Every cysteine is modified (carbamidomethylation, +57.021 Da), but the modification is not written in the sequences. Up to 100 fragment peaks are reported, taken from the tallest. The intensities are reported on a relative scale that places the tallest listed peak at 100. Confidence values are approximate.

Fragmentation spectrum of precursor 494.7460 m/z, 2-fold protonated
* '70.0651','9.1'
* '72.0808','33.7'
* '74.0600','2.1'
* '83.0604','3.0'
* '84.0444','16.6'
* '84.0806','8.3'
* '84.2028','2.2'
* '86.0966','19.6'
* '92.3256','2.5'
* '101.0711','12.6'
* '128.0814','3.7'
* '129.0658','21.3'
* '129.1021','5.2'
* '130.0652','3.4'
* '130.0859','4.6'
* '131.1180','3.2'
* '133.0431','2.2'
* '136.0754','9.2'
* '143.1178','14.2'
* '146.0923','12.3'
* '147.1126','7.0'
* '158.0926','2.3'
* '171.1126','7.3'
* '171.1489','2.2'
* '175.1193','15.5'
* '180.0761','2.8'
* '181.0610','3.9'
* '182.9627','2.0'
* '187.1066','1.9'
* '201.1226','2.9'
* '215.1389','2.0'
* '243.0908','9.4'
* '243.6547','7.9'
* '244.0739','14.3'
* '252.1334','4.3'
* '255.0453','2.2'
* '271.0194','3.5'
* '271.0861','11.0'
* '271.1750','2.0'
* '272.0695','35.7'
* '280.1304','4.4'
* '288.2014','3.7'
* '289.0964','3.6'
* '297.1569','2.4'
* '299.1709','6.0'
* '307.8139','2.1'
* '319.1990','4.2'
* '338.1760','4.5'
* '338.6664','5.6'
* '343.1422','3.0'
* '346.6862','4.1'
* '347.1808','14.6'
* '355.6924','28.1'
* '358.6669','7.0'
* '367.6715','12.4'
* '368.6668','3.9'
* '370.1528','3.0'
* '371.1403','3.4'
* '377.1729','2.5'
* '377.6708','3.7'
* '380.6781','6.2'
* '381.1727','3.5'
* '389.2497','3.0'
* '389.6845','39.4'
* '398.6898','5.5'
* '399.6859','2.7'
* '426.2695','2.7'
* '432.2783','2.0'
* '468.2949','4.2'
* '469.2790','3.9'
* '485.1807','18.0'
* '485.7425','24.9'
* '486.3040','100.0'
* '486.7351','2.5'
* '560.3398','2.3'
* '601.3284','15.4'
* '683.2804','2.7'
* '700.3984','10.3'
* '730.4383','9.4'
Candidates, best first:
* QCVDPTIR, 0.99
Modified residues: only the fixed ones
Chemical formula: C40H69N13O14S
Share of listed intensity explained: 52%
Bonds covered: 6 of 7
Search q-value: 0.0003
Precursor neutral mass: 987.477 Da
Peak annotations:
ion	m/z
y1	175.1193
y2	288.2014
y3	389.2497
y4	486.3040
y4(2+)	243.6547
y5	601.3284
y6	700.3984
b2	289.0964
y1-17	158.0926
y2-17	271.1750
y4-18	468.2949
y4-17	469.2790
b2-18	271.0861
b2-17	272.0695
b3-18	370.1528
b3-17	371.1403
b4-18	485.1807
b6-18	683.2804
a1	101.0711
p-18(2+)	485.7425
int(TI)	215.1389
P immonium	70.0651
V immonium	72.0808
T immonium	74.0600
Q-17 immonium	84.0444
L/I immonium	86.0966
C(cam) immonium	133.0431

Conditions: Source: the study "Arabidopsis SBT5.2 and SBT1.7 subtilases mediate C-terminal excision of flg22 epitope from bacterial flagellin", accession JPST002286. The study sought Arabidopsis apoplastic proteases that cleave bacterial flagellin at the C-terminus of the flg22 epitope. Proteins secreted into submerged culture medium were separated by native two-dimensional electrophoresis, active gel pieces were found with a fluorescence-quenching substrate and identified by in-gel digestion proteomics. Flagellin digests made with medium from wild-type and subtilase mutant plants were compared, and the leaf apoplast proteome was compared with the submerged culture medium proteome. The sample: organism: Arabidopsis thaliana; strain: Columbia; material: native 2D gel piece of submerged culture medium; genotype: wild type; medium: B5 liquid medium with 1% sucrose; extract: in-gel Lys-C/trypsin digest. Enzyme used for proteolysis: trypsin. Precursors were fragmented using HCD; instrument: Q Exactive.